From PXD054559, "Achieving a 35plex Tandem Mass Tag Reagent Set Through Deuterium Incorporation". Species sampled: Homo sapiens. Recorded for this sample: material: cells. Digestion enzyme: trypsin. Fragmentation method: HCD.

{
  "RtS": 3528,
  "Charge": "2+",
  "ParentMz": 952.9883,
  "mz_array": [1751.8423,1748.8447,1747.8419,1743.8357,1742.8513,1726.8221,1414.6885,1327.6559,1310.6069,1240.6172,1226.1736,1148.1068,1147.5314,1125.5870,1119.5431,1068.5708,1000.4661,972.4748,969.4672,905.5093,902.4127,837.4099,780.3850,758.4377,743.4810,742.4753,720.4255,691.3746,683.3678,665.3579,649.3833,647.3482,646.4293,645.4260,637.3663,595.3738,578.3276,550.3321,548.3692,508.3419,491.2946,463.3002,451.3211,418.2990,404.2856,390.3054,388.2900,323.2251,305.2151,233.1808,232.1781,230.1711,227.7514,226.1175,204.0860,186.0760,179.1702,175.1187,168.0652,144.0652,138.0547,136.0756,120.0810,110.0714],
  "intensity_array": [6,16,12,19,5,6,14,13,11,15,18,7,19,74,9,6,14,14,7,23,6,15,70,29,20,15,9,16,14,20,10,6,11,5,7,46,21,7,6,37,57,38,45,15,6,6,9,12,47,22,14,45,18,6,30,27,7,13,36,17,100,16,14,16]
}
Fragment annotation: 120.0810 [imm F], 136.0756 [imm Y], 305.2151 [cleaved tag], 451.3211 [y1], 463.3002 [a1], 491.2946 [b1], 508.3419 [y2], 550.3321 [a2], 578.3276 [b2], 595.3738 [y3], 637.3663 [a3], 647.3482 [b3-H2O], 665.3579 [b3], 758.4377 [y4], 780.3850 [b4], 837.4099 [b5], 905.5093 [y5], 972.4748 [a6], 1000.4661 [b6], 1068.5708 [y6], 1119.5431 [a7], 1125.5870 [y7], 1147.5314 [b7], 1240.6172 [y8], 1310.6069 [b8], 1327.6559 [y9], 1414.6885 [y10]
Leading candidate: (+304.21)-WSSN(+0.98)GYFYSGK(+304.21), firm
Formula: C77[13C]14H127N15[15N]4O25 | Theoretical neutral mass: 1903.9602 Da | Error: +1.0 ppm | Backbone bonds with an ion: 10 of 10 | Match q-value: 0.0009 | Observed mass: 1903.962 Da | Order not fixed by the main ion series: none